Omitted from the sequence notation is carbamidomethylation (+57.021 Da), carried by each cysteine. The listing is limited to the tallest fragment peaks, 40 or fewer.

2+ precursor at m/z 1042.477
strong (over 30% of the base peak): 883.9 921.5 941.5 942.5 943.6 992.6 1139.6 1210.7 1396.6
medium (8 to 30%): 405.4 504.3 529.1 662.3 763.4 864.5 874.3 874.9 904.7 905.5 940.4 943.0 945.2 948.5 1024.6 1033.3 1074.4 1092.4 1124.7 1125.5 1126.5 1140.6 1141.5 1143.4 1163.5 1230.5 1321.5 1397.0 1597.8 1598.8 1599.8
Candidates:
#1 TSEPGSEWAFAGTTSAVETR (0.99)
PTMs: none
Formula: C89H134N24O34
Monoisotopic mass: 2082.9494 Da
Explained intensity: 63%
Cleavages seen: 12 of 19
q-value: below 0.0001
Protein's organism: Prymnesium parvum
Stretches of unproven order: T1-S2, P4-E7, S15-A16, E18-R20
Fragment annotation:
- 405.4: y3
- 504.3: y4
- 662.3: y6
- 763.4: y7
- 864.5: y8
- 921.5: y9
- 992.6: y10
- 1139.6: y11
- 1210.7: y12
- 1396.6: y13
- 883.9: y17++
- 948.5: y18++
- 874.3: b8
- 945.2: b9
- 1092.4: b10
- 1163.5: b11
- 1321.5: b13
- 1074.4: b10-H2O
- 1033.3: precursor-H2O++
- 1140.6: y11 iso1

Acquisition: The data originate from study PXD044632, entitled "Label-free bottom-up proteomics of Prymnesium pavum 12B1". The origin of the sample is Prymnesium parvum. The enzyme used for digestion was trypsin. Fragmentation: CID; instrument: Orbitrap Fusion. Fragment tolerance: 0.5 m/z.